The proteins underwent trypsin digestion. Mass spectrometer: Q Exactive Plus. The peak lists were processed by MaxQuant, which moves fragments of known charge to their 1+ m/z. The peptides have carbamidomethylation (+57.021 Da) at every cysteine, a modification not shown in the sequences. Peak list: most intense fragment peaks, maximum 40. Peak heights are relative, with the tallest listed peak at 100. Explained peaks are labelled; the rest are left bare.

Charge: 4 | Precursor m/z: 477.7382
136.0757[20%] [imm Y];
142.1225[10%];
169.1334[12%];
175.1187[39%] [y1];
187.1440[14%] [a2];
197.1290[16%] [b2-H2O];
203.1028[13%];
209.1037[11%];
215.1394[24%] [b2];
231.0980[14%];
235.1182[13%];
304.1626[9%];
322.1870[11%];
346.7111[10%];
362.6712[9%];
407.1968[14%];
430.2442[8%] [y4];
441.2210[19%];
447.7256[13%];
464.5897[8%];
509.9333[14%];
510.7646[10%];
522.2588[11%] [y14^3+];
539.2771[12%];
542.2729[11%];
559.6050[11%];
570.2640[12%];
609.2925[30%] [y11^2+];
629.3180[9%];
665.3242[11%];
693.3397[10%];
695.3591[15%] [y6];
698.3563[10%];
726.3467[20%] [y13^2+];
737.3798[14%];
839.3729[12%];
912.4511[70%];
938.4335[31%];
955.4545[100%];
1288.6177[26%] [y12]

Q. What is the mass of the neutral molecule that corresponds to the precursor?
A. Applying (m/z − 1.00728) × 4 yields 1906.924 Da.

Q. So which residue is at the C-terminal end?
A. R = arginine.

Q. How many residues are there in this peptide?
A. The peptide has 17 residues.

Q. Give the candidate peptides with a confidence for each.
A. LTEIYAHAQADHQSPAR
ID confidence: very high, 99%
Lower-ranked matches: none found

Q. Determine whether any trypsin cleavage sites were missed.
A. No, none.

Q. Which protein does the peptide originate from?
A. Amino acid dehydrogenase (ldh, A0A069QG62), residues 311 to 327; the same sequence is also encoded elsewhere (other genes: 5).

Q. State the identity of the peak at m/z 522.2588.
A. Assignment for m/z 522.2588: y14^3+, i.e. the last 14 residues (IYAHAQADHQSPAR), charge 3+.